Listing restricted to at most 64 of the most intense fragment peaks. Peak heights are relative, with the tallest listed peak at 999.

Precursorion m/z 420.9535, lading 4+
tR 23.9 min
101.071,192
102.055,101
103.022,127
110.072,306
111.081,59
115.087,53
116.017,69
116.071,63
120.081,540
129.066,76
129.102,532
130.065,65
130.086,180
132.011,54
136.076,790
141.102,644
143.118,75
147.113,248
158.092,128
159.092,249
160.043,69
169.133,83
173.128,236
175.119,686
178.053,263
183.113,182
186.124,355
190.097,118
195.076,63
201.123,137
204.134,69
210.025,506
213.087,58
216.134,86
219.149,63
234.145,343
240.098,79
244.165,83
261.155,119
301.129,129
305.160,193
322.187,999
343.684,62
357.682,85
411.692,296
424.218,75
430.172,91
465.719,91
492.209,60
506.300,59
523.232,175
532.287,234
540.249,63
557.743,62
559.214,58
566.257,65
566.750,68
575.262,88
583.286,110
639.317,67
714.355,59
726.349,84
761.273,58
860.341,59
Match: (cam)-KVEYHESDSQVFR
Probability: 0.45
Not ruled out: KVEYH(cam)ESDSQVFR, probability 0.35; other, probability 0.20
Localization is not certain.
Neutral mass: 1679.785 Da
Peak assignments for the first candidate:
322.187: y2
136.076: Y immonium
175.119: y1
120.081: F immonium
186.124: b1
110.072: H immonium
532.287: y4-17
305.160: y2-17
101.071: Q immonium
523.232: b8^2+
301.129: int. YH
158.092: y1-17
102.055: E immonium
430.172: int. EYH
465.719: b7^2+
357.682: b5^2+
566.750: b9^2+
557.743: b9-18^2+
714.355: b5
559.214: int. EYHE

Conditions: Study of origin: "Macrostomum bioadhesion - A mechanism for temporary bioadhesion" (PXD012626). Sample origin: Macrostomum lignano. Sample conditions: strain: DV1; material: adhesive footprints. Enzymatic digestion was performed using trypsin. Mass spectrometer Q Exactive, fragmentation HCD.